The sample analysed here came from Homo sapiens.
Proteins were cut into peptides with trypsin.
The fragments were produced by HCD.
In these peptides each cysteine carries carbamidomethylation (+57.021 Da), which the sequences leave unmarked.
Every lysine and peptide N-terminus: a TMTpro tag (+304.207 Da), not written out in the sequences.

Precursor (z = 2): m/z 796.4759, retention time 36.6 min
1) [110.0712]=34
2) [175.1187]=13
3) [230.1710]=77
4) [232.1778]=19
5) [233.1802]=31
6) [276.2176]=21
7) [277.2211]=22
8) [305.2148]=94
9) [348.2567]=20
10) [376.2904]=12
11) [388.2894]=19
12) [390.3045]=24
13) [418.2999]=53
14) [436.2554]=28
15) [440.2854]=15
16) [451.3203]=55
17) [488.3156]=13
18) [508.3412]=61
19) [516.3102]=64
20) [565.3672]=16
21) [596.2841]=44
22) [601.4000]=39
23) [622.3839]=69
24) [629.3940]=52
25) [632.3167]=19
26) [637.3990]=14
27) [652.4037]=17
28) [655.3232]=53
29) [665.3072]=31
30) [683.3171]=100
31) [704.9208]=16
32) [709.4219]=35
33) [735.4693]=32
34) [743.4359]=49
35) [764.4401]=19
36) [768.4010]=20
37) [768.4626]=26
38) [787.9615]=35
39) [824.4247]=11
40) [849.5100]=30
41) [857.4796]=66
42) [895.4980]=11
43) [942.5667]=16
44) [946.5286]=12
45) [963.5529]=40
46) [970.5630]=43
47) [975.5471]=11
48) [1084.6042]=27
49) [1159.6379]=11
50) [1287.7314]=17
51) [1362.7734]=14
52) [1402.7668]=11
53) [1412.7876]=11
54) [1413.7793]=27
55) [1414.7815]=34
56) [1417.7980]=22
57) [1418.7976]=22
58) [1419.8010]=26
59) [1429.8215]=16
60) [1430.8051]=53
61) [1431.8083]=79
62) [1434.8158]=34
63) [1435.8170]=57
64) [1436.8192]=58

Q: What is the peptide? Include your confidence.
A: PNLNNLNGK - 0.99

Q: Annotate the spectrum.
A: {"305.2148": "intact tag", "451.3203": "y1", "488.3156": "a2", "508.3412": "y2", "516.3102": "b2", "601.4000": "a3", "622.3839": "y3", "629.3940": "b3", "735.4693": "y4", "743.4359": "b4", "787.9615": "precursor-NH3^2+", "849.5100": "y5", "857.4796": "b5", "942.5667": "a6", "946.5286": "y6-NH3", "963.5529": "y6", "970.5630": "b6", "1084.6042": "b7"}

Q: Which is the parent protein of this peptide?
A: Outer kinetochore KNL1 complex subunit KNL1 (KNL1, Q8NG31), residues 1585 to 1593.